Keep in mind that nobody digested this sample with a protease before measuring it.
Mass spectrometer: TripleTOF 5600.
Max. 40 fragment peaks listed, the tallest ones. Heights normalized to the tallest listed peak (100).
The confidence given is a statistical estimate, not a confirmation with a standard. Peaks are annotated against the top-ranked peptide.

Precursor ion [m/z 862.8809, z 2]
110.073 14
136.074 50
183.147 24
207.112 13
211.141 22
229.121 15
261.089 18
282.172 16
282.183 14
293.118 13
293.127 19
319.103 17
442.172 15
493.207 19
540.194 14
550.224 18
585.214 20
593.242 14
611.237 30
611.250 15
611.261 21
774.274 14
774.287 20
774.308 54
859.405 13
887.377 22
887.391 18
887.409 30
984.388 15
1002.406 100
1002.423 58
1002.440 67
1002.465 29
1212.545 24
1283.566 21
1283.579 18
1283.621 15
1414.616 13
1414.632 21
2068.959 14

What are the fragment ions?
442.172 is y3 +MEY | 540.194 is b5 | 611.237 is b6 +A | 774.308 is b7 +Y | 887.391 is b8 +I | 1002.423 is b9 +D | 550.224 is b10(2+) +P | 1212.545 is b11 +I | 1283.579 is b12 +A | 1414.632 is b13 +M | 293.118 is y2-18 | 593.242 is b6-18 | 984.388 is b9-18 | 282.183 is internal-PIA | 110.073 is imm. H | 136.074 is imm. Y

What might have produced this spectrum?
HGSEEAYIDPIAMEY
Posterior probability: 99%

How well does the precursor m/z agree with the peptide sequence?
Theoretical m/z = 862.8773, thus error = +4.2 ppm.

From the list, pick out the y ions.
y3.

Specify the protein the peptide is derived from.
Linker for activation of T-cells family member 2 (LAT2, Q9GZY6), residues 104 to 118.

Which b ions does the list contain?
b5, b6, b7, b8, b9, b10, b11, b12 and b13.